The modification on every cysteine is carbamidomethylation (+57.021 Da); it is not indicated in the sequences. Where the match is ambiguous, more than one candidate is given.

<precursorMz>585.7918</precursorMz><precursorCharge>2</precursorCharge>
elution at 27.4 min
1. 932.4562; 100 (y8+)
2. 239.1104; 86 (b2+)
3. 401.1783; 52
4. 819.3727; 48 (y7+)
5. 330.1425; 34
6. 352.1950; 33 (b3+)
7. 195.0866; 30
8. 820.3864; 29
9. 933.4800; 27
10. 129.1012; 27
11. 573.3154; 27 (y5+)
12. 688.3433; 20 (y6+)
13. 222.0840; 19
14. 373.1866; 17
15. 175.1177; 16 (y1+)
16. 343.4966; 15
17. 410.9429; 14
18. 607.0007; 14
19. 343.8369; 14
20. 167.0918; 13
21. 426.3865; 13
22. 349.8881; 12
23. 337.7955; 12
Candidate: THLMDAMPVR (prob. 99%)
Formula: C49H83N15O14S2 | Calculated monoisotopic mass: 1169.5685 Da | Backbone bonds with an ion: 5 of 9 | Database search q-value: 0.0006 | Observed mass: 1169.569 Da | Residues the ladder does not order: T1-H2, A6-V9

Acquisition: The protease here was trypsin. The instrument in this experiment was Orbitrap Exploris 480; ions were fragmented by HCD.